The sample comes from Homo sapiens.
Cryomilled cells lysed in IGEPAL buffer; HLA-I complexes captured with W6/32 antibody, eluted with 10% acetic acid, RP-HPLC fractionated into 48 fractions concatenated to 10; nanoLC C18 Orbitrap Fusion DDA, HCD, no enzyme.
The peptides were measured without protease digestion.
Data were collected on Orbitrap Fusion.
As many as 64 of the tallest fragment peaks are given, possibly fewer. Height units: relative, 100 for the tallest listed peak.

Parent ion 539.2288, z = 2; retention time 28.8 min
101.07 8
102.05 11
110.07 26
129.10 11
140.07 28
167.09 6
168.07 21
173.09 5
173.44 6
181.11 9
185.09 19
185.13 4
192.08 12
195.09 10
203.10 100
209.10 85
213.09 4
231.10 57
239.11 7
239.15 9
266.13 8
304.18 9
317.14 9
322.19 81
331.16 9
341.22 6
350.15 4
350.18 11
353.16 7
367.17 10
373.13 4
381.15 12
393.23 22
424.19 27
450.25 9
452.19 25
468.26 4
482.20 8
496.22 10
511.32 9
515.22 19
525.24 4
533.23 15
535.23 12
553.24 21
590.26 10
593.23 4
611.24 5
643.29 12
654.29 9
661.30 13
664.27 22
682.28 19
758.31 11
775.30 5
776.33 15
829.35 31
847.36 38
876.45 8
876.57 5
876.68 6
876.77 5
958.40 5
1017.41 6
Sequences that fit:
1) TEADAGHTEF | 99%
Modifications: none | Chemical formula: C45H64N12O19 | Calculated monoisotopic mass: 1076.4411 Da | Precursor mass error: +1.8 ppm | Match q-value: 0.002 | Protein: Myoferlin (MYOF, Q9NZM1) | Location: 921-930 | Precursor neutral mass: 1076.443 Da | Residues whose order the peaks leave open: T1-E2, T8-F10
What each peak is:
101.07 8 unknown
102.05 11 imm E
110.07 26 imm H
129.10 11 unknown
140.07 28 unknown
167.09 6 unknown
168.07 21 unknown
173.09 5 unknown
173.44 6 unknown
181.11 9 unknown
185.09 19 unknown
185.13 4 unknown
192.08 12 unknown
195.09 10 unknown
203.10 100 a(2)
209.10 85 unknown
213.09 4 b(2)-H2O
231.10 57 b(2)
239.11 7 unknown
239.15 9 unknown
266.13 8 internal-AGH
304.18 9 unknown
317.14 9 unknown
322.19 81 unknown
331.16 9 unknown
341.22 6 unknown
350.15 4 unknown
350.18 11 unknown
353.16 7 unknown
367.17 10 internal-AGHT
373.13 4 unknown
381.15 12 internal-DAGH
393.23 22 unknown
424.19 27 unknown
450.25 9 unknown
452.19 25 unknown
468.26 4 unknown
482.20 8 unknown
496.22 10 unknown
511.32 9 unknown
515.22 19 y(4)-H2O
525.24 4 unknown
533.23 15 y(4)
535.23 12 unknown
553.24 21 unknown
590.26 10 y(5)
593.23 4 unknown
611.24 5 unknown
643.29 12 y(6)-H2O
654.29 9 a(7)
661.30 13 y(6)
664.27 22 b(7)-H2O
682.28 19 b(7)
758.31 11 y(7)-H2O
775.30 5 unknown
776.33 15 y(7)
829.35 31 y(8)-H2O
847.36 38 y(8)
876.45 8 unknown
876.57 5 unknown
876.68 6 unknown
876.77 5 unknown
958.40 5 y(9)-H2O
1017.41 6 unknown